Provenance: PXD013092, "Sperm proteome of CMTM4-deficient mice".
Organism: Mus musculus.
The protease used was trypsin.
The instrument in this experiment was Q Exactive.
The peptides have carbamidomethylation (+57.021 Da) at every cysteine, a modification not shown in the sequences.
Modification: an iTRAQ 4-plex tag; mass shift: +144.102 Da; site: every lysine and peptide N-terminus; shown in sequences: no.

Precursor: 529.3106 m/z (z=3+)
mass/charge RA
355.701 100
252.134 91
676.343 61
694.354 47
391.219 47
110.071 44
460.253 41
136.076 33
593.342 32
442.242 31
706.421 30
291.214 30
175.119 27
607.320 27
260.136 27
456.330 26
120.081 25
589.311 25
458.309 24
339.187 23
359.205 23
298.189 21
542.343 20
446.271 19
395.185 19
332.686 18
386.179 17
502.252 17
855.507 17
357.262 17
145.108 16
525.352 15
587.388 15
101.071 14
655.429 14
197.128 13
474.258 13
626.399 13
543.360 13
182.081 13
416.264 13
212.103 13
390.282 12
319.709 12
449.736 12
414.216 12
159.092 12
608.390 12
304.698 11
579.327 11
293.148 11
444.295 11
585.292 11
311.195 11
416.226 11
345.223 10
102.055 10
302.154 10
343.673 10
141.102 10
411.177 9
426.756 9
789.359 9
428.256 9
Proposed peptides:
1) LSLHDAVLFALSR, 99%
Modifications: only the fixed ones
Precursor mass error: -0.6 ppm
Cleavages seen: 9 of 12
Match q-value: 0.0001
Taxon: Mus musculus
Measured neutral mass: 1584.910 Da
Cleavage: one end was not made by the enzyme
Order not shown by the fragments: L1-S2, A10-S12
Peak identities: 175.12 y1, 446.27 y4, 593.34 y5, 706.42 y6, 345.22 b2, 458.31 b3, 298.19 b4^2+, 355.70 b5^2+, 391.22 b6^2+, 428.26 y4-H2O, 110.07 imm(H), 120.08 imm(F), 145.11 cleaved tag